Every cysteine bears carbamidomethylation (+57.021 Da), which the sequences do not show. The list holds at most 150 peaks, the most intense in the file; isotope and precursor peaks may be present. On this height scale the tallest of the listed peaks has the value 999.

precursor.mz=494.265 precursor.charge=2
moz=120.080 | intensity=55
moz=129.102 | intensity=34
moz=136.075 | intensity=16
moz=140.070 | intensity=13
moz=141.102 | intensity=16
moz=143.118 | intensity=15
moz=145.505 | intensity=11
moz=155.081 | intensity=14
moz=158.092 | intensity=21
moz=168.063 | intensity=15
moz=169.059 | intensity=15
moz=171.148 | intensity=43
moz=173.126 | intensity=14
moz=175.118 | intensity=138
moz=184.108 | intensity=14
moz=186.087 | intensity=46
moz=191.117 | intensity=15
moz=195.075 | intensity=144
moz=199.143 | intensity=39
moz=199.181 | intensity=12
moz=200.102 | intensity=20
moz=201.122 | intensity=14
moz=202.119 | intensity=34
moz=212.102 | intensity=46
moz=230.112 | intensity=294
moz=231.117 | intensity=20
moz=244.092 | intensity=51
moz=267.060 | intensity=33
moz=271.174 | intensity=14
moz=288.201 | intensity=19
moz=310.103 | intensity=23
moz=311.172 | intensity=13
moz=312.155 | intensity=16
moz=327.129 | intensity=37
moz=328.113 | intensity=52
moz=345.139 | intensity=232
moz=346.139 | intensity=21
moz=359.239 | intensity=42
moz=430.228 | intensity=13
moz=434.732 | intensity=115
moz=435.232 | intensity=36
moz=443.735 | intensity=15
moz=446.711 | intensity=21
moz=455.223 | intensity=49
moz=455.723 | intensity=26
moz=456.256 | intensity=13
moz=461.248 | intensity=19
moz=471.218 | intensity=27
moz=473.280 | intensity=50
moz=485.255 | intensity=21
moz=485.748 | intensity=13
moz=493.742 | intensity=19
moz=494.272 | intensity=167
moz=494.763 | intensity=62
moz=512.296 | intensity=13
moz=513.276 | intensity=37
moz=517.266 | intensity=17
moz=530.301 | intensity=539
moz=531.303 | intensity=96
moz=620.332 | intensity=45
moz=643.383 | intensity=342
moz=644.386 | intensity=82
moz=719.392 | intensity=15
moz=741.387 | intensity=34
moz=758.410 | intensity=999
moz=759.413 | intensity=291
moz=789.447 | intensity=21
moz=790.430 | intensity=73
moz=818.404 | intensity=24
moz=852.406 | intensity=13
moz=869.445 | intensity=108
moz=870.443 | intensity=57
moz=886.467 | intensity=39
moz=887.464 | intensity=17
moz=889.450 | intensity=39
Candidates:
#1 TQDVANAIR 99%
Molecular formula: C40H70N14O15; Explained intensity: 63%; Cleavages seen: 7 of 8; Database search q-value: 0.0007; Measured neutral mass: 986.515 Da; Order not fixed by the main ion series: V4-A5
Marked peaks: 158.092 y1-17, 175.118 y1, 186.087 internal-AN, 202.119 a2, 212.102 b2-18, 230.112 b2, 231.117 b2 iso1, 244.092 internal-QD, 271.174 y2-17, 288.201 y2, 327.129 b3-18, 328.113 b3-17, 345.139 b3, 346.139 b3 iso1, 359.239 y3, 434.732 y8-18^2, 435.232 y8-18^2 iso1, 443.735 y8^2, 456.256 y4-17, 473.280 y4, 485.255 precursor-18^2, 485.748 precursor-17^2, 643.383 y6, 644.386 y6 iso1, 741.387 y7-17, 758.410 y7, 759.413 y7 iso1, 869.445 y8-17, 870.443 y8-17 iso1, 886.467 y8, 887.464 y8 iso1

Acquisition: Proteolytic enzyme: trypsin. Fragmentation was carried out by HCD, with Orbitrap Exploris 480 as the instrument.